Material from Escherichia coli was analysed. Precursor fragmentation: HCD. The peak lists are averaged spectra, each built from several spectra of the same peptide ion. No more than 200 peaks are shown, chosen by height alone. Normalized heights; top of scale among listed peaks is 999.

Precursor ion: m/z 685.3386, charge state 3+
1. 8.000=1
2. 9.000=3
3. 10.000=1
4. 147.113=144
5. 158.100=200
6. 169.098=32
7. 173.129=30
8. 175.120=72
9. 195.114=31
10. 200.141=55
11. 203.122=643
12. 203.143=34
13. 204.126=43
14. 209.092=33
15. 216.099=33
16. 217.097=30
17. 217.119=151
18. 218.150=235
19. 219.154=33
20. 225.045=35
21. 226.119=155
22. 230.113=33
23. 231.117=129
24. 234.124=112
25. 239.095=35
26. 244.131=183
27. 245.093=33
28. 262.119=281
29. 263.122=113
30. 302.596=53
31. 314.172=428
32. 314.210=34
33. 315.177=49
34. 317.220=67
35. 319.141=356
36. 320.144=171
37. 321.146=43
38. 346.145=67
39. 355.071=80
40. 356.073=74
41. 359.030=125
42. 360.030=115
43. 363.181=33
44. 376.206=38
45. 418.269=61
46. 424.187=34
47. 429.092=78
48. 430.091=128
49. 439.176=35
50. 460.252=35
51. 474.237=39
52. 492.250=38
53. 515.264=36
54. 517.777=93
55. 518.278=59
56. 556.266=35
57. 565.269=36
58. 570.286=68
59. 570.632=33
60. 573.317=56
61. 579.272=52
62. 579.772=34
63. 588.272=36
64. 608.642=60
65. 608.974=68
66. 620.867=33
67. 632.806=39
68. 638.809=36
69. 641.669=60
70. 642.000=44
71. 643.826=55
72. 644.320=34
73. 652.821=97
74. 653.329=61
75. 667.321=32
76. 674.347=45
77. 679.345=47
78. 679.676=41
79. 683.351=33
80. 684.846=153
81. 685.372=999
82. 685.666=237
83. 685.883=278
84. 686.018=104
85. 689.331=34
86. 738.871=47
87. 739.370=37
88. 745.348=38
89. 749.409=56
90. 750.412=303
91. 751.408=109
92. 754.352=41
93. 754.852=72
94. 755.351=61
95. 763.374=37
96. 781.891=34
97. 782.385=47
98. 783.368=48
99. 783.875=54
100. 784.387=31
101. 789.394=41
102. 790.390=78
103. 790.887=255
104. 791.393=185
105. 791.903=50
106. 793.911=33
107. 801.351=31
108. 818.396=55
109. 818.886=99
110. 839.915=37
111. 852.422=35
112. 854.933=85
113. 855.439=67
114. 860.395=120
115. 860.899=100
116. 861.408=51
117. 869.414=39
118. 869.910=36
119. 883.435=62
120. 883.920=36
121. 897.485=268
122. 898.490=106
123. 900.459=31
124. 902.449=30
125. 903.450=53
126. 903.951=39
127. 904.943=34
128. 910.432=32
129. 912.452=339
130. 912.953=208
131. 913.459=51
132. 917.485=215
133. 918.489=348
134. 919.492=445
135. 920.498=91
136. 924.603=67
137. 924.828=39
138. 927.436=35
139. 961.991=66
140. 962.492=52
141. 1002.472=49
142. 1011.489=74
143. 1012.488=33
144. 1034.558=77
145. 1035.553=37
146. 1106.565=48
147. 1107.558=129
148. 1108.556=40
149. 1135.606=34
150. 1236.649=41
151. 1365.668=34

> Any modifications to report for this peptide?
Nope.

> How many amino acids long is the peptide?
It has 18 residues.

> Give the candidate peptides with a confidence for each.
MVDKSQETTHFGFQTVAK
Conf.: 99%

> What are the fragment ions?
a2: 203.122
y16 2+: 912.452
y7: 750.412
y8: 897.485
y14 2+: 790.887
y2: 218.150
y16 2+ isotope: 912.953
y14 2+ isotope: 791.393
int(DK): 244.131
y1: 147.113
b2: 231.117
b15-H2O 2+: 860.395
y7 isotope: 751.408
y8 isotope: 898.490
b15-H2O 2+ isotope: 860.899
b14 2+: 818.886
b11 2+: 652.821
y9 2+: 517.777
y15 2+: 854.933
a7: 790.390
y9: 1034.558
b13 2+: 754.852
y16 3+ isotope: 608.974
b3: 346.145
y3: 317.220
y15 2+ isotope: 855.439
y17 2+: 961.991
b13 2+ isotope: 755.351
b11 2+ isotope: 653.329
y4: 418.269
y17 3+: 641.669
y16 3+: 608.642
y9 2+ isotope: 518.278
y2-H2O: 200.141
b7: 818.396
y16-H2O 2+: 903.450
y17 2+ isotope: 962.492
b10 2+: 579.272
b15-H2O 2+ 2nd isotope: 861.408
y16 2+ 2nd isotope: 913.459
y14 2+ 2nd isotope: 791.903
b9-H2O: 1002.472
y13-NH3 2+: 738.871
y14-NH3 2+: 782.385
parent-H2O 3+: 679.345
y12-H2O 2+: 674.347
y17 3+ isotope: 642.000
a2 isotope: 204.126
parent-H2O 3+ isotope: 679.676
y11: 1236.649
b4: 474.237
y16-H2O 2+ isotope: 903.951
b15 2+: 869.414
y13-NH3 2+ isotope: 739.370
y9 isotope: 1035.553
b15 2+ isotope: 869.910
y10: 1135.606
y12: 1365.668
y14-H2O 2+: 781.891
b10 2+ isotope: 579.772
b6: 689.331
y12 2+: 683.351
y2 isotope: 219.154
int(SQ): 216.099
int(QT): 230.113
b16-NH3 2+: 910.432
b7-NH3: 801.351